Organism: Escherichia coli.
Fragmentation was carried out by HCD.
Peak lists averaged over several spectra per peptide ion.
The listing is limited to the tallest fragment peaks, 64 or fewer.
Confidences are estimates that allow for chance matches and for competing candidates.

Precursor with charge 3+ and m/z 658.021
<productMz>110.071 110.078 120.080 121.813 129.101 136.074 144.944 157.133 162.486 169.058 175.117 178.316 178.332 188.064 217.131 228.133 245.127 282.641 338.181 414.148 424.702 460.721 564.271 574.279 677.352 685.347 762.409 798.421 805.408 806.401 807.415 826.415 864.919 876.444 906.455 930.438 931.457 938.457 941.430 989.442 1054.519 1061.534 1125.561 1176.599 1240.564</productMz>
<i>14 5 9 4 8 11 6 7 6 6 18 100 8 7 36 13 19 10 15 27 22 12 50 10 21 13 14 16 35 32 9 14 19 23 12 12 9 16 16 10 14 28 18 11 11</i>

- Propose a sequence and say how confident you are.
  ATTNPSLILNAAQIPEYR - confident, 99%

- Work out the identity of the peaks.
  175.117	y1
338.181	y2
564.271	y4
282.641	y4^2+
677.352	y5
805.408	y6
876.444	y7
1061.534	y9
685.347	b7
798.421	b8
930.438	y8-NH3
136.074	immonium Y
806.401	y6 13C
807.415	y6 13C2
931.457	y8-NH3 13C

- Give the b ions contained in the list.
  b7 and b8.

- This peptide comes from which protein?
  Transaldolase B (talB, P0A870), residues 32 to 49.

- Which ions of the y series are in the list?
  y1, y2, y4, y5, y6, y7 and y9.